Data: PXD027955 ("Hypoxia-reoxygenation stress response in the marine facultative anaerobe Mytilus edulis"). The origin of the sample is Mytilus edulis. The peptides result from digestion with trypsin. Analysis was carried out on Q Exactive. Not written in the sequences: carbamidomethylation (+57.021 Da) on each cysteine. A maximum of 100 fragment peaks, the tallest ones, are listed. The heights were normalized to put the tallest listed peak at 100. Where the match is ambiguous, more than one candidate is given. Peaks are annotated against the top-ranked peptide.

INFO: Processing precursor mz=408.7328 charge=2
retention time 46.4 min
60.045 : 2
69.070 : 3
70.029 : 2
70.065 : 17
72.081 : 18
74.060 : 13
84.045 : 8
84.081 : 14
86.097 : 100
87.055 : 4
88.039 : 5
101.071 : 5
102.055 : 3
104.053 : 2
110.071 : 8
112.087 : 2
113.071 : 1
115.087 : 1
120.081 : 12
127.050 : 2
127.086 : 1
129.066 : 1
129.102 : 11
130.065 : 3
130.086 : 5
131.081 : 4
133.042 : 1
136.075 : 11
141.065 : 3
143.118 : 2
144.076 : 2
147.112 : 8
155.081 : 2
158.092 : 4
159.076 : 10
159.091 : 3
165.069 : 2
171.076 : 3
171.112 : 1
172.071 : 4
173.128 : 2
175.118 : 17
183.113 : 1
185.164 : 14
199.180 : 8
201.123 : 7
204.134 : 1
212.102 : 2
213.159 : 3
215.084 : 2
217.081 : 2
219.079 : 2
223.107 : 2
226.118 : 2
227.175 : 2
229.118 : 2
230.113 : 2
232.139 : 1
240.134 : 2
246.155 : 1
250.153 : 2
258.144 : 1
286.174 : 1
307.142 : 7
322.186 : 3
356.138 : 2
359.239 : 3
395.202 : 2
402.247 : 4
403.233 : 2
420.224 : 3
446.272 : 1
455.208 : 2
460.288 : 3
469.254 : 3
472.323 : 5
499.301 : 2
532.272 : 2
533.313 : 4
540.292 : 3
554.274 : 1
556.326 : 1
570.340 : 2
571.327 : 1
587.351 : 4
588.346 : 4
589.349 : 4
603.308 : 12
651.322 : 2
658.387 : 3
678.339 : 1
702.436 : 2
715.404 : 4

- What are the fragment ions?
  175.118 = y1; 246.155 = y2; 359.239 = y3; 472.323 = y4; 587.351 = y5; 658.387 = y6; 715.404 = y7; 159.076 = b2; 230.113 = b3; 158.092 = y1-NH3; 141.065 = b2-H2O; 212.102 = b3-H2O; 74.060 = a1; 131.081 = a2; 86.097 = imm L/I; 88.039 = imm D; 112.087 = imm R-NH3

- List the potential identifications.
  TGADILAR
Match confidence: 0.99
Other candidates: nothing close